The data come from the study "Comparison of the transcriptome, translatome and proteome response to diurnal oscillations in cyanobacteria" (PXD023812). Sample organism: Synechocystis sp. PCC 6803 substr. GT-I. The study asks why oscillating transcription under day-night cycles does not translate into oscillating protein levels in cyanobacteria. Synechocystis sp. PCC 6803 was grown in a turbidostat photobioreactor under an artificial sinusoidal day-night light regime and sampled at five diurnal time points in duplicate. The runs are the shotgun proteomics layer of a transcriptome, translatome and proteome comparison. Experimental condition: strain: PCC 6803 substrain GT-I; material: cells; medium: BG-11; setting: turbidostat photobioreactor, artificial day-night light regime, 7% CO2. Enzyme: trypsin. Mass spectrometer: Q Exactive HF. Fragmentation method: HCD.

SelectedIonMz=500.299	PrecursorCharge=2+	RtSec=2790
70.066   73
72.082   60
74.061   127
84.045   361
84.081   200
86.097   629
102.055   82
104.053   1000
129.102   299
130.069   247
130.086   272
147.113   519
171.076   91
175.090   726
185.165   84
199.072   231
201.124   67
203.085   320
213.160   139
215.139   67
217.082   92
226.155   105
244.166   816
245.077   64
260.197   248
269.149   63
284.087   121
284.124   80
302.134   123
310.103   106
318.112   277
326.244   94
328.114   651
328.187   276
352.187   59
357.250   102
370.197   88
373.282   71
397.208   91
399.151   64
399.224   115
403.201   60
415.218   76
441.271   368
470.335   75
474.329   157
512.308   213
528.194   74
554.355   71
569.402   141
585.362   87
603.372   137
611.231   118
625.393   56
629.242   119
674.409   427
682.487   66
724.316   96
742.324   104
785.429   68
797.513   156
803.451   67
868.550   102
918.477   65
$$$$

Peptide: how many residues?
Its length is 9 residues.

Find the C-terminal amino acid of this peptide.
Lysine, K.

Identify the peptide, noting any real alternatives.
MADIVLIPK (99%)

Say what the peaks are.
70.066,imm P
72.082,imm V
84.081,imm K-NH3
86.097,imm L/I
104.053,imm M
129.102,y1-H2O
130.086,y1-NH3
147.113,y1
175.090,a2
185.165,int IV-CO
203.085,b2
213.160,int IV
226.155,y2-H2O
244.166,y2
318.112,b3
326.244,int IVL
328.187,int DIV
357.250,y3
399.224,int ADIV
441.271,int DIVL
470.335,y4
569.402,y5
682.487,y6
797.513,y7
868.550,y8

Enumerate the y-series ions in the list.
y1, y2, y3, y4, y5, y6, y7 and y8.

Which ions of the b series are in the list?
b2 and b3.